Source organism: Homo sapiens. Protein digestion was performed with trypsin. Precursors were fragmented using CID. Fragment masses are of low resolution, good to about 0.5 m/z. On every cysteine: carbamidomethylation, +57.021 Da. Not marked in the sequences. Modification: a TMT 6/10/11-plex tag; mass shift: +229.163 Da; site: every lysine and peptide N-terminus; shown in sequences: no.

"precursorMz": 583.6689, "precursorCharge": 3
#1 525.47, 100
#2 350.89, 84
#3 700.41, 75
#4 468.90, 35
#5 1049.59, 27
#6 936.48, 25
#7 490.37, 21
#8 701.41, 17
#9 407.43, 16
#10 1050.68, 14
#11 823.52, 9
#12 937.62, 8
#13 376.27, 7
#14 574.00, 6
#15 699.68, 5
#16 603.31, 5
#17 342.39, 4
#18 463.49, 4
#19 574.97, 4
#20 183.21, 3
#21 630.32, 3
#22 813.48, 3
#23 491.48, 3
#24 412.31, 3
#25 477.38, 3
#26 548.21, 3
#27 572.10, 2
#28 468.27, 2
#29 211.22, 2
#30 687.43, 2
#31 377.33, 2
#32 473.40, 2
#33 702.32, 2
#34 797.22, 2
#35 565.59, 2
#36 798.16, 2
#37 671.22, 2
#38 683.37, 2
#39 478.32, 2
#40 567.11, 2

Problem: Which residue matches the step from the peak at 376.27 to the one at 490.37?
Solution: Here the gap is 114.10, a match for asparagine (N) with its residue mass of 114.04.

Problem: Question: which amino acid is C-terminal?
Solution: Lysine, i.e. K.

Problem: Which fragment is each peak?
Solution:
376.27,y(1)
490.37,y(2)
700.41,y(4)
350.89,y(4) 2+
813.48,y(5)
407.43,y(5) 2+
603.31,b(4)
823.52,b(6)
412.31,b(6) 2+
936.48,b(7)
468.90,b(7) 2+
1049.59,b(8)
525.47,b(8) 2+
630.32,b(10) 2+
687.43,b(11) 2+
473.40,y(2)-NH3
377.33,y(1) isotope
491.48,y(2) isotope
701.41,y(4) isotope
937.62,b(7) isotope
1050.68,b(8) isotope

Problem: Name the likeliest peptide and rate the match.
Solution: GNSDGYIIPINK [99%]

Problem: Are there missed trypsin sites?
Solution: The peptide contains none.

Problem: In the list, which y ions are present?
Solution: y1, y2, y4 and y5.